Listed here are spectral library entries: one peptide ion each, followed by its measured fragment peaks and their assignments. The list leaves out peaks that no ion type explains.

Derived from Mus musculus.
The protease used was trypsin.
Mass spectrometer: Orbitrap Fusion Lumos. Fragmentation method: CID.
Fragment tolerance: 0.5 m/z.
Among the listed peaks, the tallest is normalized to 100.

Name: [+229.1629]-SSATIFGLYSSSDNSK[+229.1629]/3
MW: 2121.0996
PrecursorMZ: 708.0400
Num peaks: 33
376.22 32 y1
377.23 8 y1 iso1
447.25 17 a3
463.30 21 y2
503.90 79 b8^2+
549.89 13 y8-H2O^2+
558.59 9 y8^2+
560.26 10 y3-NH3
577.32 27 y3
585.42 100 b9^2+
619.99 23 b10-H2O^2+
628.95 57 b10^2+
663.46 42 b11-H2O^2+
671.37 7 b5-H2O
689.31 23 b5
692.32 35 y4
779.33 31 y5
780.32 8 y5 iso1
830.41 13 b14^2+
836.37 15 b6
864.99 9 b15-H2O^2+
866.41 28 y6
867.31 9 y6 iso1
874.05 73 b15^2+
893.49 31 b7
936.36 9 y7-NH3
953.42 28 y7
954.47 7 y7 iso1
1006.52 50 b8
1007.49 14 b8 iso1
1116.47 7 y8
1169.57 14 b9
1256.67 8 b10
Estimated confidence: 99%

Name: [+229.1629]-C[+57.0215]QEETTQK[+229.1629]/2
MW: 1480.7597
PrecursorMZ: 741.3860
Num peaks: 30
362.20 21 a1
376.29 57 y1
390.20 46 b1
487.23 9 y2-NH3
504.26 42 y2
518.26 41 b2
605.34 54 y3
619.34 23 a3
647.28 73 b3
648.11 9 b3 iso1
688.38 10 y4-H2O
706.40 82 y4
732.61 100 parent-H2O^2+
748.27 11 a4
776.29 75 b4
777.25 9 b4 iso1
817.48 10 y5-H2O
835.43 73 y5
836.33 9 y5 iso1
877.34 40 b5
946.41 9 y6-H2O
960.47 13 b6-H2O
964.45 51 y6
965.50 10 y6 iso1
978.39 33 b6
1074.52 13 y7-H2O
1075.54 22 y7-NH3
1088.46 14 b7-H2O
1092.57 61 y7
1106.47 53 b7
Estimated confidence: 99%